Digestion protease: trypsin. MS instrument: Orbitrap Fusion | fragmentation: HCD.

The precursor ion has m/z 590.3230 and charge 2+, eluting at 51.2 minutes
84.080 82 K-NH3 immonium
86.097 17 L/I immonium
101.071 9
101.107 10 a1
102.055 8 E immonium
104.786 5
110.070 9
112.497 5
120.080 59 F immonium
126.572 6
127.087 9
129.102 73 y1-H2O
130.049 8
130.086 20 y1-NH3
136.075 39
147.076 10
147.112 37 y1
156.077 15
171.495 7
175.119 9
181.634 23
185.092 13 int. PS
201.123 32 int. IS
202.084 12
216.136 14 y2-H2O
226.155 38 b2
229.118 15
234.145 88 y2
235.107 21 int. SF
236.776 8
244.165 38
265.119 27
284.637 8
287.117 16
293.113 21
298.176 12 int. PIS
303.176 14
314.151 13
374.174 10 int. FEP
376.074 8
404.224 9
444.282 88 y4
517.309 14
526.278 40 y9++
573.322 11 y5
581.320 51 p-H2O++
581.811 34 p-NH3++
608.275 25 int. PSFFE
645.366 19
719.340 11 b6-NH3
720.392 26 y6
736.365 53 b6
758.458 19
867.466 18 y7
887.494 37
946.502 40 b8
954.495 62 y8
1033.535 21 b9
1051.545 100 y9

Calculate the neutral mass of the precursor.
First m/z − 1.00728, then × 2: 1178.631 Da.

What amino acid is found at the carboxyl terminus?
Lysine, symbol K.

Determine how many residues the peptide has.
The peptide is 10 residues long.

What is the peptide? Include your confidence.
{"KPSFFEPISK": "99%"}
Probable second peptide in the scan: YEELQITAGR (2+, m/z 590.30): 175.119 is y1, 293.113 is b2, 303.176 is y3, 404.224 is y4, 517.309 is y5, 645.366 is y6, 887.494 is y8